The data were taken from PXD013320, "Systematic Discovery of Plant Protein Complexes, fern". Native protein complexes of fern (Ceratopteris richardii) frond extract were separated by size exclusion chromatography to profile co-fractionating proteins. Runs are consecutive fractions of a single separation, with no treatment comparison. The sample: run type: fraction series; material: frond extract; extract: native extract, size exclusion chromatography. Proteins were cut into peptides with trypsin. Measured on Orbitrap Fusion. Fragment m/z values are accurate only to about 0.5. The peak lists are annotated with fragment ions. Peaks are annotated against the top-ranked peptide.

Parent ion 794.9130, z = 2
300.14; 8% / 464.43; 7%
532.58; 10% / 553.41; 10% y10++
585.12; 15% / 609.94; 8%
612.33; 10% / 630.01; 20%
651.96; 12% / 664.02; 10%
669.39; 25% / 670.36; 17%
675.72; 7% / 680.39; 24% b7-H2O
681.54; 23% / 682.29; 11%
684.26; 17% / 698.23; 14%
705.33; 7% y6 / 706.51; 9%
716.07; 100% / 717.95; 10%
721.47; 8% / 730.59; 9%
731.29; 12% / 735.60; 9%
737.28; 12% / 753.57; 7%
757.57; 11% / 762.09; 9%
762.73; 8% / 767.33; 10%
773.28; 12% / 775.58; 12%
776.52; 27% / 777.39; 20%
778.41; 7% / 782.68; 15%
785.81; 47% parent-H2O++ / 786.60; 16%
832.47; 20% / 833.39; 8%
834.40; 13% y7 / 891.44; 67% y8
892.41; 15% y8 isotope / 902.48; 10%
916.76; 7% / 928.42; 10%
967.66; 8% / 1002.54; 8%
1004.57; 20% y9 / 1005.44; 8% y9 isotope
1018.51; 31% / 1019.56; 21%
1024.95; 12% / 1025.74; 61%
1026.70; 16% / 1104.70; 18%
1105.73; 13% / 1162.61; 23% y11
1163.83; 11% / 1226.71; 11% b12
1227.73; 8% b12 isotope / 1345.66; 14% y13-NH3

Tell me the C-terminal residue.
R, arginine.

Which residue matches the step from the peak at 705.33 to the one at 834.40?
Spacing 129.07 -> glutamate (E), residue mass 129.04.

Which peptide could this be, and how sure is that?
ILEAGTIGEDQVSTR
Confidence in the match: 99%

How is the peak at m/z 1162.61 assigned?
m/z 1162.61 is y11: the last 11 residues (GTIGEDQVSTR), charge 1+.

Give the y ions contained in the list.
y6, y7, y8, y9, y10 and y11.

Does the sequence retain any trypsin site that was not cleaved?
Missed sites: 0.

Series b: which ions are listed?
b12.